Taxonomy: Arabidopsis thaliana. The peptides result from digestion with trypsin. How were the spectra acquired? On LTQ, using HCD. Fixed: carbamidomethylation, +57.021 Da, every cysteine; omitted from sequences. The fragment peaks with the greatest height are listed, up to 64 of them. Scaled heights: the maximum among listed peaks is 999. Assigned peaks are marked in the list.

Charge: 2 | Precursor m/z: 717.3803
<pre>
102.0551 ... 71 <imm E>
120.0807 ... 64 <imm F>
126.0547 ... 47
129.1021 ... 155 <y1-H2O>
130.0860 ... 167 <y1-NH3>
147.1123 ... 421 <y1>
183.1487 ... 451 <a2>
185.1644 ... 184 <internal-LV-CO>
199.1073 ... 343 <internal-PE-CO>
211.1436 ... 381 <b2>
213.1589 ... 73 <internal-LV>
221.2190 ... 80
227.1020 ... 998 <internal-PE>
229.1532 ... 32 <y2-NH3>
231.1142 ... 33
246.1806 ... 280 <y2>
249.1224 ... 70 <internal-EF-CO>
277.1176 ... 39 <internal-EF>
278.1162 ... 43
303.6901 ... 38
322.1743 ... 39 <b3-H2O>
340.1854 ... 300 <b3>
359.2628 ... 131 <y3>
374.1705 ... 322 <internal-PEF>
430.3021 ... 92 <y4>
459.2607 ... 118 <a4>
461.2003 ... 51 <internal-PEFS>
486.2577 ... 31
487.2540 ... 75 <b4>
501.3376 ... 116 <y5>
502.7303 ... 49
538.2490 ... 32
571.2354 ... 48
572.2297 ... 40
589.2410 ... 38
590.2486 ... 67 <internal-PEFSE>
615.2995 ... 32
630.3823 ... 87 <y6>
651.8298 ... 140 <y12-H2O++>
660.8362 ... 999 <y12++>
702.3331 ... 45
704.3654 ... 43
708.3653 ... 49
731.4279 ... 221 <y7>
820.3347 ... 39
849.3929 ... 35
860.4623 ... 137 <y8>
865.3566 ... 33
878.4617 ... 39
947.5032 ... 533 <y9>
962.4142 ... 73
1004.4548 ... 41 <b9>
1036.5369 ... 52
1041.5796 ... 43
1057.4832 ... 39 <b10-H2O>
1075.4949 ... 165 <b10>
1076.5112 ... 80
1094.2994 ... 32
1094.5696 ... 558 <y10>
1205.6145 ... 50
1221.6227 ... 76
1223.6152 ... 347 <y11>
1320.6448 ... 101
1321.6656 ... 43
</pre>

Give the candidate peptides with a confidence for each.
LPEFSETEAALVK
Certainty: almost certain, 99%
Not ruled out: none in contention

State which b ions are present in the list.
b2, b3, b4, b9 and b10.